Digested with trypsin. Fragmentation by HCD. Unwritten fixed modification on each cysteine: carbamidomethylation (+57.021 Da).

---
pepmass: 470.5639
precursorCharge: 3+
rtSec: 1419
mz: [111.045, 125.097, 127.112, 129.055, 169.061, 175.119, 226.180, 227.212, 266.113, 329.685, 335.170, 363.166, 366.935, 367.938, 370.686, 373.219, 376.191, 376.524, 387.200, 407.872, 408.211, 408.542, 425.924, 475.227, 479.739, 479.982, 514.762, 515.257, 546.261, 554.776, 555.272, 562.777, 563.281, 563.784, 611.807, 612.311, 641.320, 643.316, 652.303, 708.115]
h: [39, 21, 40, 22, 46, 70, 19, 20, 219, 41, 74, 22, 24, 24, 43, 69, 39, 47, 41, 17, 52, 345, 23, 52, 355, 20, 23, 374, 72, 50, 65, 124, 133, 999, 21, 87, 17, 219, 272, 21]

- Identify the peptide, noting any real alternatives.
  EGPPAGQDREPTR
Conf.: 99%

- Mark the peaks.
  - 175.12: y1
- 373.22: y3
- 329.69: y5++
- 387.20: y6++
- 479.74: y8++
- 515.26: y9++
- 563.78: y10++
- 376.19: y10+++
- 612.31: y11++
- 408.54: y11+++
- 554.78: y10-H2O++
- 555.27: y10-NH3++
- 169.06: b2-H2O
- 266.11: b3-H2O
- 363.17: b4-H2O
- 376.52: y10+++ iso1